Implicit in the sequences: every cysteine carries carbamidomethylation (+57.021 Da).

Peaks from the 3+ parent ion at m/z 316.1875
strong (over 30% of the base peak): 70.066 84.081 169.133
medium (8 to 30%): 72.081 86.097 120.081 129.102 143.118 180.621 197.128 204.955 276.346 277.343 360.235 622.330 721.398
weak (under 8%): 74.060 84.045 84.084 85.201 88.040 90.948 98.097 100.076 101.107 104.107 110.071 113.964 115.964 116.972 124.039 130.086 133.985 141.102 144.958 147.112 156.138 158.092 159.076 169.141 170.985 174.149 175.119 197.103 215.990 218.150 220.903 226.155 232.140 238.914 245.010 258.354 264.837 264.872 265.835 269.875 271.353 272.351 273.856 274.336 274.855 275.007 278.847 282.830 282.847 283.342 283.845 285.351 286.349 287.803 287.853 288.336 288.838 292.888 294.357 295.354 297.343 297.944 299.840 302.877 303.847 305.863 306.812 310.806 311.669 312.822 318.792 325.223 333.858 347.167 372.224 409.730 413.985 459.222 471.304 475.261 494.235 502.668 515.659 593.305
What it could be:
  KPVFDGRK [very strong, 99%]
Mods: none
Theoretical neutral mass: 945.5396 Da
Matched intensity: 46%
Backbone bonds with an ion: 6 of 7
Protein match: Protein argonaute-2 (Ago2, Q8CJG0)
Residues the ladder does not order: G6-R7
Fragment annotation:
Imm-K-NH3 84.081
Imm-P 70.066
Imm-V 72.081
y5 622.330
y1-H2O 129.102
Imm-F 120.081
y6 721.398
y3++ 180.621
y3 360.235
y4 475.261
y1 147.112
y1-NH3 130.086
b3 325.223
y7++ 409.730
internal-PVFD 459.222
a1 101.107
y1++ 74.060
b2 226.155
Imm-D 88.040
y5++ 311.669

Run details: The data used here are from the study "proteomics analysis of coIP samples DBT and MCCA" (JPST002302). Material from Mus musculus was analysed. Recorded for this sample: genotype: wild type; treatment: IgG control pull-down. The digest was prepared with trypsin. How were the spectra acquired? On Q Exactive, using HCD.